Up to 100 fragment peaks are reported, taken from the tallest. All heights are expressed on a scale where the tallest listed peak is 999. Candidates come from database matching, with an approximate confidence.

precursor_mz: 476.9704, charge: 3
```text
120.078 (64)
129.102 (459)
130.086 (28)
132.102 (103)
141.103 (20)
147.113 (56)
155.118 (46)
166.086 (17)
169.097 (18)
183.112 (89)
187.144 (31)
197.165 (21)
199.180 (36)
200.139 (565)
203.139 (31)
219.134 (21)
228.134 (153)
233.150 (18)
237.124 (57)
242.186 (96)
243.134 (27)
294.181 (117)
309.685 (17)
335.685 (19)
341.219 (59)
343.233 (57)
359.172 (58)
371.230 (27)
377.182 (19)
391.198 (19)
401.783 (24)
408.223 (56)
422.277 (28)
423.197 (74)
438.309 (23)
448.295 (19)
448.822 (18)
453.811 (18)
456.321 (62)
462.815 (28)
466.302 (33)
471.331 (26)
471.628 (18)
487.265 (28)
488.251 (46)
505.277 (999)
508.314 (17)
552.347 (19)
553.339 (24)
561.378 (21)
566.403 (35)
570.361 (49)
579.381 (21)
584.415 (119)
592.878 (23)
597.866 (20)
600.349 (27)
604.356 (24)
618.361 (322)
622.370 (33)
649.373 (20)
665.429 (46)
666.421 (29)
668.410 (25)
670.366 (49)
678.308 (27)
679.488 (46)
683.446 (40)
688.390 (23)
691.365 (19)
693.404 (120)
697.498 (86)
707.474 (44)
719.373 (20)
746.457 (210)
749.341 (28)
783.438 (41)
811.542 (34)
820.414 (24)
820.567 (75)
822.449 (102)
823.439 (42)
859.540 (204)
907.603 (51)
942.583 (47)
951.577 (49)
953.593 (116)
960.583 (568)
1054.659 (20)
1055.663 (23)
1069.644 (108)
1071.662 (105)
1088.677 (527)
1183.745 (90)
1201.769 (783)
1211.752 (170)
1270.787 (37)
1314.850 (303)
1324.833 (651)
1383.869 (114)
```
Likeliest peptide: NLIKTLKLPNFK
Estimated probability: 0.99
Competing matches: -
Modified residues: none
Molecular formula: C68H117N17O16
Calculated mass: 1427.8864 Da
Precursor mass error: +2.1 ppm
Share of listed intensity explained: 67%
Bonds covered: 11 of 11
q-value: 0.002
Protein: Signal peptide peptidase-like 2A (SPPL2A, Q8TCT8)
Protein positions: 327-338
Species: Homo sapiens
Order taken from the database: none
Annotation:
| m/z | ion |
|---|---|
| 147.113 | y1 |
| 294.181 | y2 |
| 408.223 | y3 |
| 505.277 | y4 |
| 618.361 | y5 |
| 309.685 | y5^2+ |
| 746.457 | y6 |
| 859.540 | y7 |
| 960.583 | y8 |
| 1088.677 | y9 |
| 1201.769 | y10 |
| 1314.850 | y11 |
| 228.134 | b2 |
| 341.219 | b3 |
| 570.361 | b5 |
| 683.446 | b6 |
| 811.542 | b7 |
| 462.815 | b8^2+ |
| 129.102 | y1-18 |
| 130.086 | y1-17 |
| 391.198 | y3-17 |
| 487.265 | y4-18 |
| 488.251 | y4-17 |
| 942.583 | y8-18 |
| 1071.662 | y9-17 |
| 1183.745 | y10-18 |
| 592.878 | y10-17^2+ |
| 552.347 | b5-18 |
| 553.339 | b5-17 |
| 665.429 | b6-18 |
| 666.421 | b6-17 |
| 907.603 | b8-17 |
| 453.811 | b8-18^2+ |
| 200.139 | a2 |
| 242.186 | int. IK |
| 343.233 | int. IKT |
| 359.172 | int. PNF |
| 456.321 | int. LIKT |
| 471.331 | int. KTLK |
| 120.078 | F immonium |

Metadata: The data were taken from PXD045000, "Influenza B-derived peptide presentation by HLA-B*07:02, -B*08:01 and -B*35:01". The sample material stems from Homo sapiens. Experimental condition: strain: C1R.B*07:02; material: B-lymphoblastoid cells; genotype: transfected with HLA-B*07:02; treatment: uninfected; extract: HLA class I peptides immunopurified with W6/32 antibody; fraction: pool 6. The peptides went into the measurement without being digested by a protease. Tandem mass spectra were obtained on Q Exactive.